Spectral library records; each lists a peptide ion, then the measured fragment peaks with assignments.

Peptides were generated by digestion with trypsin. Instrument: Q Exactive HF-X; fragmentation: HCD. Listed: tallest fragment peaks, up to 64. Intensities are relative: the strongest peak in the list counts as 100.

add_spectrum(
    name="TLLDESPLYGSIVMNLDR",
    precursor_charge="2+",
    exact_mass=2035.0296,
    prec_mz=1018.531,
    ions=[(101.073, 19), (120.082, 13), (129.104, 9), (130.067, 8), (133.088, 13), (136.078, 13, "imm(Y)"), (147.115, 14), (159.094, 29), (175.121, 16, "y1+"), (187.146, 43, "a2+"), (204.136, 15), (215.142, 55, "b2+"), (229.121, 9, "int. LD"), (244.096, 17), (255.153, 16), (272.179, 48), (283.148, 12), (300.174, 27), (300.932, 31), (305.186, 30), (328.226, 8, "b3+"), (332.112, 8, "int. DES"), (343.164, 12, "int. NLD"), (357.181, 12), (358.168, 9), (372.227, 8), (418.026, 8), (428.235, 13), (443.263, 14, "b4+"), (445.196, 8, "int. LDES"), (468.251, 51), (517.282, 16, "y4+"), (526.236, 13), (543.262, 17), (546.245, 9), (567.320, 19), (572.295, 9, "b5+"), (603.253, 10), (614.334, 13), (631.339, 16, "a6+"), (642.331, 12), (648.321, 22, "y5+"), (649.338, 8), (659.330, 13, "b6+"), (680.399, 10), (689.371, 12, "y12++"), (747.389, 21, "y6+"), (811.445, 8), (860.458, 10, "y7+"), (947.506, 10, "y8+"), (969.514, 30), (1004.531, 63, "y9+"), (1009.510, 12, "parent-H2O++"), (1116.594, 32), (1167.592, 33, "y10+"), (1279.666, 15), (1280.675, 21, "y11+"), (1377.736, 100, "y12+"), (1393.701, 25), (1464.776, 30, "y13+"), (1465.761, 17), (1593.788, 12, "y14+"), (1607.776, 12), (1708.818, 12, "y15+")]
)
Assignment confidence: fairly confident, 90%